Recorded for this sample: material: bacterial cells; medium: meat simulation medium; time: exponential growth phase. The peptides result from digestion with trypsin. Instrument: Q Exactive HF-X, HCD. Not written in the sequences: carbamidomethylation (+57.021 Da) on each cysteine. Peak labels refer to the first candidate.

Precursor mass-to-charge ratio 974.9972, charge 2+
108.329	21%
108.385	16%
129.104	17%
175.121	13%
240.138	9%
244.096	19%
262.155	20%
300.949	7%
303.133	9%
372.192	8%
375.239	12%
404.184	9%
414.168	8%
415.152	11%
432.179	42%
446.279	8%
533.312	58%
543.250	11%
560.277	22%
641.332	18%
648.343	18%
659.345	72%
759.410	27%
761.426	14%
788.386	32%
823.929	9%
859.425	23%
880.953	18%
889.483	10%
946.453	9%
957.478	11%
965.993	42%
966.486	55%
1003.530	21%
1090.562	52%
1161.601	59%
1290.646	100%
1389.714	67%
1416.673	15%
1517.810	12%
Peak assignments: y(1) = 175.121; y(2) = 262.155; y(3) = 375.239; y(4) = 446.279; y(5) = 533.312; y(6) = 648.343; y(7) = 761.426; y(8) = 889.483; y(9) = 1003.530; y(10) = 1090.562; y(11) = 1161.601; y(12) = 1290.646; y(13) = 1389.714; y(14) = 1517.810; y(14)²⁺ = 759.410; y(15)²⁺ = 823.929; y(16)²⁺ = 880.953; b(3) = 303.133; b(4) = 432.179; b(5) = 560.277; b(6) = 659.345; b(7) = 788.386; b(8) = 859.425; b(9) = 946.453; b(13) = 1416.673; b(4)-H2O = 414.168; b(4)-NH3 = 415.152; b(5)-NH3 = 543.250; b(6)-H2O = 641.332; a(4) = 404.184; precursor-H2O²⁺ = 965.993; precursor-NH3²⁺ = 966.486; internal-NE = 244.096; internal-NEK = 372.192
Plausible peptides:
  STNEKVEASNQLDSALSR [secure]
Calculated mass: 1947.9498 Da
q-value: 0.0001
Source protein: LemA family protein (lemA, A0A1D2KQS5)
Measured neutral mass: 1947.980 Da
Order not shown by the fragments: S1-T2